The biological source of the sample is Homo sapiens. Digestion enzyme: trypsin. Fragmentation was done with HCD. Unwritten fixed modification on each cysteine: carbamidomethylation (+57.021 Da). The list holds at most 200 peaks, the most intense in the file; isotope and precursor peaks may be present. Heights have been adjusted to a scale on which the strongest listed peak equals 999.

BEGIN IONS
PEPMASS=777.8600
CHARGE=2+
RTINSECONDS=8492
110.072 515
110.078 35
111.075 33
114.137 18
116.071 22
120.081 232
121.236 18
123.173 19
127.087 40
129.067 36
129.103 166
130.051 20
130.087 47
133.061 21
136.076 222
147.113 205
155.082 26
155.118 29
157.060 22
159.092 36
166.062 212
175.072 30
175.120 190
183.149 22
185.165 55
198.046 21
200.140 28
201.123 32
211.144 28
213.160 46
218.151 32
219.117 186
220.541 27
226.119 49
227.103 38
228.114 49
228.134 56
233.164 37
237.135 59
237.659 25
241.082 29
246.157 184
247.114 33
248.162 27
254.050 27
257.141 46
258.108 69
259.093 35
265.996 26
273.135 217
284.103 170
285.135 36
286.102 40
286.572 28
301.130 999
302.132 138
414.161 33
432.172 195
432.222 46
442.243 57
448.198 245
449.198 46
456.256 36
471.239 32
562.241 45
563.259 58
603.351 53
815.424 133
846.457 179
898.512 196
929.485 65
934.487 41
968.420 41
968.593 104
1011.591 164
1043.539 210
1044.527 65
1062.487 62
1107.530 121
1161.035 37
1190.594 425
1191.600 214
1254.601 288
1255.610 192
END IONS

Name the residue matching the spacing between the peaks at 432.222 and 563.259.
Between the peaks lies a gap of 131.037, matching methionine (M), for which the residue mass is 131.040.

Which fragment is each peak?
y1 +R	175.12
y2 +A	246.16
y4 +GE	432.22
y5 +M	563.26
y8 +GLL	846.46
y10 +NM[+15.9949]	1107.53
y11 +F	1254.60
b2 +YH	301.13
b3 +F	448.20
b4 +N	562.24
y9-CH4SO	929.49
y10-CH4SO	1043.54
y11-CH4SO	1190.59
a2	273.14
int(HF-CO)	257.14
int(GEA)	258.11
int(HF)	285.14
imm H	110.07
imm F	120.08
imm Y	136.08
imm H iso1	111.08
b2 iso1	302.13
b3 iso1	449.20
y11-CH4SO iso1	1191.60
y11 iso1	1255.61

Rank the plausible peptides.
1) YHFNM[+15.9949]GLLMGEAR (prob. 0.90)

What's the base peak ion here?
For m/z 301.130, the assignment is b2: the first 2 residues (YH), charge 1+.

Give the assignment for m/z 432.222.
Ion: y4. m/z: 432.222. Corresponds to the last 4 residues (GEAR), charge 1+.

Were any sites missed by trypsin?
Missed sites: 0.